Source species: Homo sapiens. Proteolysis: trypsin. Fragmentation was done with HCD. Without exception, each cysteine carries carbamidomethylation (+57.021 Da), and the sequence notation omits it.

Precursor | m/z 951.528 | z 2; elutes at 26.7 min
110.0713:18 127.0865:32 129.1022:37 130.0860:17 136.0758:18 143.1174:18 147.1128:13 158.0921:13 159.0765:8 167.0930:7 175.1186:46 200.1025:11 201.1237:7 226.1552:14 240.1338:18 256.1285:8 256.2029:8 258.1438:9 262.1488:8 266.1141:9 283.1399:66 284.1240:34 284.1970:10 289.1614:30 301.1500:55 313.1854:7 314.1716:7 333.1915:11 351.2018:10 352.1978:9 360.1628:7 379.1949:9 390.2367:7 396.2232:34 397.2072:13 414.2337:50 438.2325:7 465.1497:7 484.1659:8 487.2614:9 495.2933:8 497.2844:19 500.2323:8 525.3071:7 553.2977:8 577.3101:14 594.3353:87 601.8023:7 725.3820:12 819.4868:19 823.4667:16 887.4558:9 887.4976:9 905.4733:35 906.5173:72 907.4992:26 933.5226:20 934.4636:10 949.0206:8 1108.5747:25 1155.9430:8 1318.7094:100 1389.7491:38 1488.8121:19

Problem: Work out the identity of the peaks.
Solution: y1 +R = 175.1186 | y4 +PPQ = 497.2844 | y5 +P = 594.3353 | y7 +PK = 819.4868 | y8 +S = 906.5173 | y10 +SD = 1108.5747 | y12 +PI = 1318.7094 | y13 +A = 1389.7491 | y14 +V = 1488.8121 | b2 +(carb)-EK = 301.1500 | b3 +I = 414.2337 | y1-NH3 = 158.0921 | y5-NH3 = 577.3101 | b2-H2O = 283.1399 | b2-NH3 = 284.1240 | b3-H2O = 396.2232 | b3-NH3 = 397.2072 | b4-H2O = 495.2933 | int(IS) = 201.1237 | int(PK) = 226.1552 | int(IVA) = 284.1970 | int(SPK) = 313.1854 | int(PISDS) = 500.2323

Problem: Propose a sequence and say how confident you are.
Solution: (carb)-EKIVAPISDSPKPPPQR (secure)

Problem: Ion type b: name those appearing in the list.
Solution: b2 and b3.

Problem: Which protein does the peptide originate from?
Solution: 6-phosphogluconolactonase (PGLS, O95336), residues 169 to 185.

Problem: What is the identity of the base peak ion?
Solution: The identity of the m/z 1318.7094 peak is y12: the last 12 residues (PISDSPKPPPQR), charge 1+.